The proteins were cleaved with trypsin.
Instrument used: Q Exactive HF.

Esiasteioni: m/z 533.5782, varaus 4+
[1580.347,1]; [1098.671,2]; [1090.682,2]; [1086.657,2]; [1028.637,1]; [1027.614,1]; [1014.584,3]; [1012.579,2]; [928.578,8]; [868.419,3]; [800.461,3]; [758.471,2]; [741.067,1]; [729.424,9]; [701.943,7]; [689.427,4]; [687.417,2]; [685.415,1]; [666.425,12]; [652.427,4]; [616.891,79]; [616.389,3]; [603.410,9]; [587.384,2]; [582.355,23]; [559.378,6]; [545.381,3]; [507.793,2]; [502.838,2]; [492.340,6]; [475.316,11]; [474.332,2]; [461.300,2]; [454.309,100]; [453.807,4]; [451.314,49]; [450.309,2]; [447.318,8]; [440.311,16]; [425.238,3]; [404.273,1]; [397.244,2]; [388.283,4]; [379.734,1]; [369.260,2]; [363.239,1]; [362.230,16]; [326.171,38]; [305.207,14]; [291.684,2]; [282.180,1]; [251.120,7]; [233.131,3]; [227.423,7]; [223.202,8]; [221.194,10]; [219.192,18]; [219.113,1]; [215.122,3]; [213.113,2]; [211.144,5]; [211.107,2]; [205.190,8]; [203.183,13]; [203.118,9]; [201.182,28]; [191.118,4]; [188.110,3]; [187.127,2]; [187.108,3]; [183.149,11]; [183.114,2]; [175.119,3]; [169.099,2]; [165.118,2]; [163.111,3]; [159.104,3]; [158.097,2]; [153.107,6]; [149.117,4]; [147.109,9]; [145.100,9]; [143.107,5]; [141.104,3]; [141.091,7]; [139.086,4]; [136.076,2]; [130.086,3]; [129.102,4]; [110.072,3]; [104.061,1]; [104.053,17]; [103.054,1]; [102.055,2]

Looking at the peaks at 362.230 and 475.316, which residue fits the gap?
The gap amounts to 113.086; the matching residue is leucine or isoleucine (L/I) at residue mass 113.084.

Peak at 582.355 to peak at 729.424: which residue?
The match is phenylalanine (F): gap 147.069, residue mass 147.068.

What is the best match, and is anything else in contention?
(+304.21)-GLK(+304.21)PLDVAFMK(+304.21) (prob. 99%)

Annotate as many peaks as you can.
451.314  y1
582.355  y2
291.684  y2 2+
729.424  y3
800.461  y4
362.230  b1
475.316  b2
454.309  b3 2+
502.838  b4 2+
559.378  b5 2+
616.891  b6 2+
666.425  b7 2+
701.943  b8 2+
447.318  a2
183.149  internal PL-CO
191.118  internal AF-CO
211.144  internal PL
219.113  internal AF
326.171  internal PLD
425.238  internal PLDV
758.471  internal K(+304.21)PLD
104.053  M immonium

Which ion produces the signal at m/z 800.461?
m/z 800.461 is identified as y4, representing the last 4 residues (AFMK), charge 1+.

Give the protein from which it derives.
Septin (SEPTIN2, A0A452G8J5), residues 159 to 169.

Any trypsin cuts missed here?
None.